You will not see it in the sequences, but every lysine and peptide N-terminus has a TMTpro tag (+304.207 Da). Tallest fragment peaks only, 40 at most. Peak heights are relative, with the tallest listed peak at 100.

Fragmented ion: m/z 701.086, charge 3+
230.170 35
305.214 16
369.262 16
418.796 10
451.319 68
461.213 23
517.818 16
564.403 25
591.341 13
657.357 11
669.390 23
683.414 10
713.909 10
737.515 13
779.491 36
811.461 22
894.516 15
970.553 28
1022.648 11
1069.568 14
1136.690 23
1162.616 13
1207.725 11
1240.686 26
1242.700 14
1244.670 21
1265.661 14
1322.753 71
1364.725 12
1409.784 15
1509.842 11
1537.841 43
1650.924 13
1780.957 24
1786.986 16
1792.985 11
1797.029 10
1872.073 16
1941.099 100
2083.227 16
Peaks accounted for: {"305.214": "whole tag", "369.262": "b1^2", "418.796": "b2^2", "451.319": "y1", "564.403": "y2", "737.515": "b1", "779.491": "y4", "894.516": "y5", "1022.648": "b4", "1136.690": "b5", "1207.725": "b6", "1265.661": "y9", "1322.753": "b7", "1364.725": "y10", "1409.784": "b8", "1509.842": "a9", "1537.841": "b9", "1650.924": "b10"}
Best candidate: KVGENADSQIK, 99%
Mods: only the fixed ones | Formula: C73[13C]21H160N18[15N]6O28 | Share of listed intensity explained: 47% | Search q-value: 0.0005 | Measured neutral mass: 2100.236 Da | Cleavage: one end was not made by the enzyme | Stretches of unproven order: G3-E4

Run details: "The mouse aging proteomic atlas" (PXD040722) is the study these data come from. Species: Mus musculus. Conditions of this sample: strain: C57BL/6J; genotype: wild type; mixed in run: ages 6, 15, 24 and 30 months. Proteolytic enzyme: trypsin. Mass spectrometer used: Orbitrap Fusion Lumos.